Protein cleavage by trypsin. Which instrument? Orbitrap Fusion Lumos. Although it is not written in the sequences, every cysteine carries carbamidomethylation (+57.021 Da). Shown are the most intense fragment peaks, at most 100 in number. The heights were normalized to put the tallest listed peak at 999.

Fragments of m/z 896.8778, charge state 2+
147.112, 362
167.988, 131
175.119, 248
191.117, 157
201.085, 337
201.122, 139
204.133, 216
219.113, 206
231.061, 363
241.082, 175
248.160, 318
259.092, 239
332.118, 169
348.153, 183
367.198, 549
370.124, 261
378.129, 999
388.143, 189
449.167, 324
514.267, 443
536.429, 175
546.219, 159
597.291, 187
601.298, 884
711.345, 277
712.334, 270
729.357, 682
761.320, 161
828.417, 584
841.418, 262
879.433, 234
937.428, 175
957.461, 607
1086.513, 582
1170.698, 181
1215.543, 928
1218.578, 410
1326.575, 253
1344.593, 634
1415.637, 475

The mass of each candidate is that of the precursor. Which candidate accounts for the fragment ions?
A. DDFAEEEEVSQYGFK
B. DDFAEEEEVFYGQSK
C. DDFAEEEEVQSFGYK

C, that is, DDFAEEEEVQSFGYK. b and y ions matched: 12 for A, 11 for B and 14 for C.

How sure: 99%
Identified fragments:
| m/z | ion |
|---|---|
| 147.112 | y1 |
| 367.198 | y3 |
| 514.267 | y4 |
| 601.298 | y5 |
| 729.357 | y6 |
| 828.417 | y7 |
| 957.461 | y8 |
| 1086.513 | y9 |
| 1215.543 | y10 |
| 1344.593 | y11 |
| 1415.637 | y12 |
| 231.061 | b2 |
| 378.129 | b3 |
| 449.167 | b4 |
| 711.345 | y6-H2O |
| 712.334 | y6-NH3 |
| 1326.575 | y11-H2O |
| 191.117 | FA-CO internal |
| 201.085 | AE internal |
| 219.113 | FA internal |
| 241.082 | EE-H2O internal |
| 259.092 | EE internal |
| 348.153 | FAE internal |